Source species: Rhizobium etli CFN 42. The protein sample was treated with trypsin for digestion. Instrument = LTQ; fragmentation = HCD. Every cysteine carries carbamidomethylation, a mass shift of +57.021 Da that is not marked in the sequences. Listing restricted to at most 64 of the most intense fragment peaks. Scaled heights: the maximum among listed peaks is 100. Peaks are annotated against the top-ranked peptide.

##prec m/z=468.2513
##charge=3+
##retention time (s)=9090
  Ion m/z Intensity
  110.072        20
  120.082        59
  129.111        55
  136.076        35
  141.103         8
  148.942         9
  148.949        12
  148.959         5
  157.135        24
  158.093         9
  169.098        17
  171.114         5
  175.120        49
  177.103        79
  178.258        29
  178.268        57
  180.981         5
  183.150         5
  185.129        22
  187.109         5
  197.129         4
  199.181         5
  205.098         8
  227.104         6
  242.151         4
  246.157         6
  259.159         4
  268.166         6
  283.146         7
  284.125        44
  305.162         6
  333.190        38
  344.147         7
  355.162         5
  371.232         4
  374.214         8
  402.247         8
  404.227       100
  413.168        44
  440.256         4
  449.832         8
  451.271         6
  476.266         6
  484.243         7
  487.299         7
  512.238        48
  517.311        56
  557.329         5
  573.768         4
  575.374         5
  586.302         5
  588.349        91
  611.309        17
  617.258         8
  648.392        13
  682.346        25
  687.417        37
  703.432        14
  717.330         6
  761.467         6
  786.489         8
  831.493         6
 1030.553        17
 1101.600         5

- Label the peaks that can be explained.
  y1 = 175.120, y2 = 246.157, y3 = 333.190, y4 = 404.227, y5 = 517.311, y5 2+ = 259.159, y6 = 588.349, y7 = 687.417, y8 = 786.489, y10 = 1030.553, y11 = 1101.600, b2 = 205.098, b6 = 617.258, y1-NH3 = 158.093, a2 = 177.103, internal-PA-CO = 141.103, internal-AL-CO = 157.135, internal-PA = 169.098, internal-VA = 171.114, internal-AL = 185.129, internal-PAD = 284.125, internal-DEV = 344.147, internal-PADE = 413.168, internal-PADEV = 512.238, internal-PADEVV = 611.309, immonium F = 120.082

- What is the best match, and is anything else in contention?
  GFPADEVVALASAR (prob. 0.99)

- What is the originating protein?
  Aspartate-semialdehyde dehydrogenase (asd, Q2K2U3), residues 26 to 39.